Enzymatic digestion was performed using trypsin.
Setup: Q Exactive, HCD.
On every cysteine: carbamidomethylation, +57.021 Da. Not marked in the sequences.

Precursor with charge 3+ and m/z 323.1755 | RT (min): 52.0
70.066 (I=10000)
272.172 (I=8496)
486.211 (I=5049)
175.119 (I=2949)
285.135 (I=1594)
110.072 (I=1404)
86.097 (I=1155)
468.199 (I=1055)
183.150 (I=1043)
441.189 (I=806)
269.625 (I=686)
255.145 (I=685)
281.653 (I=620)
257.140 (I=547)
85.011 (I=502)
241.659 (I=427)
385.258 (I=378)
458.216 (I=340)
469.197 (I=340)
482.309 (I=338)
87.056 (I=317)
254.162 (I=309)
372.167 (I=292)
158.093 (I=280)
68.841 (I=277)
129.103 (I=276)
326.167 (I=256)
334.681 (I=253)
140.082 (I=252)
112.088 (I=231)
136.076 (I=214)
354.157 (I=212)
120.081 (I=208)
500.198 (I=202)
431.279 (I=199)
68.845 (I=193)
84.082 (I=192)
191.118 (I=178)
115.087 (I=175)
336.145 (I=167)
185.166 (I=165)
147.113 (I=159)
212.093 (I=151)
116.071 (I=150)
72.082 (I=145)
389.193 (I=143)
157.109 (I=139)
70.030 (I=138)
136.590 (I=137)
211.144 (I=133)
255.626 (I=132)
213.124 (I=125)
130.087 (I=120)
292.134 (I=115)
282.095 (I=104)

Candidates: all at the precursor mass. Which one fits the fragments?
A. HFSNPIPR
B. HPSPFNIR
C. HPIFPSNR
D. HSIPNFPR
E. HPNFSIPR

Answer: A

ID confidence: 0.99
Annotated peaks:
mz,ion
70.066,imm(P)
272.172,y2
486.211,b4
175.119,y1
285.135,b2
110.072,imm(H)
86.097,imm(L/I)
468.199,b4-H2O
183.150,int(PI-CO)
255.145,y2-NH3
257.140,a2
241.659,y4++
385.258,y3
458.216,a4
482.309,y4
87.056,imm(N)
254.162,y2-H2O
372.167,b3
158.093,y1-NH3
112.088,imm(R-NH3)
354.157,b3-H2O
120.081,imm(F)
157.109,y1-H2O
136.590,y2++
211.144,int(PI)
292.134,b5++